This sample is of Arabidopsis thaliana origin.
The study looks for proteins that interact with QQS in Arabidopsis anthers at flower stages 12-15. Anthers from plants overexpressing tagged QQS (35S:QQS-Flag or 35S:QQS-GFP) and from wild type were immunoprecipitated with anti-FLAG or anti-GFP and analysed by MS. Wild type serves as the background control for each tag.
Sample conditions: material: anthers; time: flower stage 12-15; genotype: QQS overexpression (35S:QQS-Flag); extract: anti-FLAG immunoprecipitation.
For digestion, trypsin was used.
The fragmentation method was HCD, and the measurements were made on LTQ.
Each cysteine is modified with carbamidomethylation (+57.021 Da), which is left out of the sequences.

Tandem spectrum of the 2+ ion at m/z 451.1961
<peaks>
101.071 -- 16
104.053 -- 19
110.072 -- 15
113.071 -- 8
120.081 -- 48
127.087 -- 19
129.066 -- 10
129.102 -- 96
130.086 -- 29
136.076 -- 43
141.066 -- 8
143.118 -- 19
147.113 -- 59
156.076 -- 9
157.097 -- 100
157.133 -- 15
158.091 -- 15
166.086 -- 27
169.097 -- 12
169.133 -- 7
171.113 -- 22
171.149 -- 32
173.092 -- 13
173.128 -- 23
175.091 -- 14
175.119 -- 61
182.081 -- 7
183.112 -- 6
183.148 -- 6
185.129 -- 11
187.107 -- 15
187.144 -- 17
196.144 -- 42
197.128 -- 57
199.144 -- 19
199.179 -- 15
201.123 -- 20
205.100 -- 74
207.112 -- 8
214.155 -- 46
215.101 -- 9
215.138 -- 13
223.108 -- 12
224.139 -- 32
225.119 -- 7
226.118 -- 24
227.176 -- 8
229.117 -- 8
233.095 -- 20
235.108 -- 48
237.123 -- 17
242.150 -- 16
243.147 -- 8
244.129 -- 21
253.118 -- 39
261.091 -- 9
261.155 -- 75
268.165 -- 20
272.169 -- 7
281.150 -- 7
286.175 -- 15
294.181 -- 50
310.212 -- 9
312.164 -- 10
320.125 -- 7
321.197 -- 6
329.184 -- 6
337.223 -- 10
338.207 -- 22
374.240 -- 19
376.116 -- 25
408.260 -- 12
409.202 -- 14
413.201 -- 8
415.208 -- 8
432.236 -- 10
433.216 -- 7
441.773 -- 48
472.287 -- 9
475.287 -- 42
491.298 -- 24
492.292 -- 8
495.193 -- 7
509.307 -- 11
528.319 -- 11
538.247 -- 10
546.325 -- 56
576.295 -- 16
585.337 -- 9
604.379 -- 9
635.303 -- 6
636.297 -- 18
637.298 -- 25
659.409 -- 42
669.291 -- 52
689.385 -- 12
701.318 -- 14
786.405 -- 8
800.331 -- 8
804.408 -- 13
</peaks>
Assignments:
147.113  y1 +K
294.181  y2 +F
538.247  y4 +ED
669.291  y5 +M
800.331  y6 +M
233.095  b2 +TM
129.102  y1-H2O
130.086  y1-NH3
205.100  a2
104.053  immonium M
120.081  immonium F
Sequences that fit:
1. TMMEDFK | very likely
Modified residues: none; Molecular formula: C38H60N8O13S2; Precursor mass error: +6.1 ppm; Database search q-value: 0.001; Precursor neutral mass: 900.378 Da; Order taken from the database: E4-D5